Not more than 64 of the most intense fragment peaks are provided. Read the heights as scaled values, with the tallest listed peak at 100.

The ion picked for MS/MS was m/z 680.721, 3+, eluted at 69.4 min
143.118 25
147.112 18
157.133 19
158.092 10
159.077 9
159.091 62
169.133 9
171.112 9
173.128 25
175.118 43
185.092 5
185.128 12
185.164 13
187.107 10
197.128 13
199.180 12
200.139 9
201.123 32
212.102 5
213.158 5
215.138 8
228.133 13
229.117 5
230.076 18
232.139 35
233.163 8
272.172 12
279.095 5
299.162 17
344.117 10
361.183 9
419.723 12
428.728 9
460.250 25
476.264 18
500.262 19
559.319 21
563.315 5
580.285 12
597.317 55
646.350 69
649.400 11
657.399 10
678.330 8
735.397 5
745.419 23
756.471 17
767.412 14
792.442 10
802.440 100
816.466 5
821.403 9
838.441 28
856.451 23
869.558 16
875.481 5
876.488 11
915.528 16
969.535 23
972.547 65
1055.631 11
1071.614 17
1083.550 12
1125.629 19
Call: [+57.0215]-VKGNLEASLVGLGVSVVEGR
Reliability: possible
Alternative assignments: VKGNLE[+57.0215]ASLVGLGVSVVEGR, unlikely
The doubt is over which residue is modified.
Measured neutral mass: 2039.141 Da
Fragment matches (best match):
175.118 → y1
232.139 → y2
361.183 → y3
460.250 → y4
559.319 → y5
646.350 → y6
745.419 → y7
802.440 → y8
915.528 → y9
972.547 → y10
1071.614 → y11
856.451 → b8
428.728 → b8^2
969.535 → b9
1125.629 → b11
563.315 → b11^2
158.092 → y1-NH3
838.441 → b8-H2O
419.723 → b8-H2O^2
476.264 → b9-H2O^2
143.118 → int(GL-CO)
159.077 → int(AS)
171.112 → int(GL)
173.128 → int(SL-CO)
185.164 → int(LV-CO)
187.107 → int(VS)
200.139 → int(NL-CO)
201.123 → int(SL)
213.158 → int(LV)
228.133 → int(NL)
229.117 → int(VE)

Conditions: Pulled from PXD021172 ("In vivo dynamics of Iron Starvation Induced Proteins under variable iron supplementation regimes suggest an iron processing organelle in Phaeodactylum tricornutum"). The analysed material came from Phaeodactylum tricornutum. The study follows the in vivo localisation of fluorescently tagged iron starvation induced proteins in the diatom Phaeodactylum tricornutum under different iron sources and iron status. A global proteomic analysis compared iron-deficient cells with iron-deficient cells exposed to the siderophore-analogue gallium-desferrichrome (Ga(III)-DFCH) to identify cellular responses to siderophores. Conditions of this sample: material: cells. Digest: trypsin. Spectra from Q Exactive Plus.